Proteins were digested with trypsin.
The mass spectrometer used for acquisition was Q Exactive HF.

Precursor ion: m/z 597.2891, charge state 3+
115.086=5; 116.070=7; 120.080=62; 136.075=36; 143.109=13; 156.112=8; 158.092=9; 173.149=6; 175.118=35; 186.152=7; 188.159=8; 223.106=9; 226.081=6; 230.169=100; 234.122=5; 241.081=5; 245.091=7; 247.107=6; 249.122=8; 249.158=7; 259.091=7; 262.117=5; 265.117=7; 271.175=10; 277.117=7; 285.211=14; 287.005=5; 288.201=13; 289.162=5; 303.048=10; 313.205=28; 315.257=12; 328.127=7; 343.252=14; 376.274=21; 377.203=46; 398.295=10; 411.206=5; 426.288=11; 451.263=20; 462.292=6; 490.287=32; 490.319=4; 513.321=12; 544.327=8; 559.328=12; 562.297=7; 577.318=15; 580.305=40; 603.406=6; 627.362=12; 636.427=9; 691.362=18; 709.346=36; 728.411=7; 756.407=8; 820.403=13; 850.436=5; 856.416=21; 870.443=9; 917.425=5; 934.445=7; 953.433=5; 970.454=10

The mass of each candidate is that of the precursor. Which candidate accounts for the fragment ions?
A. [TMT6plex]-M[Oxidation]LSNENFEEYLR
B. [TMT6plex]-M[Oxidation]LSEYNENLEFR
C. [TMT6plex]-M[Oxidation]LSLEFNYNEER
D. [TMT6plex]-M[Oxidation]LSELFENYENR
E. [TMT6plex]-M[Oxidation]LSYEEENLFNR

A, [TMT6plex]-M[Oxidation]LSNENFEEYLR.

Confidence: 99%
Fragment ions: 175.118 = y1 | 288.201 = y2 | 451.263 = y3 | 580.305 = y4 | 709.346 = y5 | 856.416 = y6 | 970.454 = y7 | 377.203 = b1 | 490.287 = b2 | 577.318 = b3 | 691.362 = b4 | 820.403 = b5 | 934.445 = b6 | 158.092 = y1-NH3 | 271.175 = y2-NH3 | 562.297 = y4-H2O | 953.433 = y7-NH3 | 426.288 = b2-CH4SO | 513.321 = b3-CH4SO | 627.362 = b4-CH4SO | 756.407 = b5-CH4SO | 870.443 = b6-CH4SO | 917.425 = b6-NH3 | 462.292 = a2 | 234.122 = NF-CO internal | 241.081 = EE-H2O internal | 249.122 = FE-CO internal | 259.091 = EE internal | 262.117 = NF internal | 277.117 = FE internal | 120.080 = imm. F | 136.075 = imm. Y | 230.169 = whole tag